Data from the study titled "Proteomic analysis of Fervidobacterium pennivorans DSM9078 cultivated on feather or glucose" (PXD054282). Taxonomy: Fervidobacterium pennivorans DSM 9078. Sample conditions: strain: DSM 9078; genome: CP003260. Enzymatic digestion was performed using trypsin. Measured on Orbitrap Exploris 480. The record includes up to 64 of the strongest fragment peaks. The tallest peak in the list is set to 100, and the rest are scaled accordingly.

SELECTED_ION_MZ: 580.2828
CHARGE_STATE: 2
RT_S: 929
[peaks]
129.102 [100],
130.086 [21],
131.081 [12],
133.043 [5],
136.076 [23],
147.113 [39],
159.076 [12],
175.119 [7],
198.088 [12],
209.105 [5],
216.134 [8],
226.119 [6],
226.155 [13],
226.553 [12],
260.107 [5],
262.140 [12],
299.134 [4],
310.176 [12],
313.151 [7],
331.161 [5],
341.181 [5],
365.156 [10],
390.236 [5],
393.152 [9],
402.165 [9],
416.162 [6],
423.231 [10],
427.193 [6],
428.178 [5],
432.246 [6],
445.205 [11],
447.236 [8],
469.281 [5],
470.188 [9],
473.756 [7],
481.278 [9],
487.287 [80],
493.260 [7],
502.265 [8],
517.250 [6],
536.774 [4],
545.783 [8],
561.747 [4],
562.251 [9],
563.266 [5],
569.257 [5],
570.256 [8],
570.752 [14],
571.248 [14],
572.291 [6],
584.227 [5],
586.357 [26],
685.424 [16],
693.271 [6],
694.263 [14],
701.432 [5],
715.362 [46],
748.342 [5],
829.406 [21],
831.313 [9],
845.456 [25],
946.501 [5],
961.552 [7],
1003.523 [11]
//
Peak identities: 147.113 -> y1 | 432.246 -> y4 | 715.362 -> y7 | 829.406 -> y8 | 331.161 -> b3 | 445.205 -> b4 | 129.102 -> y1-H2O | 130.086 -> y1-NH3 | 313.151 -> b3-H2O | 427.193 -> b4-H2O | 428.178 -> b4-NH3 | 470.188 -> PADDA internal | 569.257 -> PADDAV internal
Peptide candidates:
1) DSKNPADDAVK, probability 85%
2) something unlisted, probability 15%
PTMs: none | Formula: C47H78N14O20 | Theoretical neutral mass: 1158.5517 Da | Mass error: -0.5 ppm | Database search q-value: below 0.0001 | Observed mass: 1158.551 Da | Termini: one end was not made by the enzyme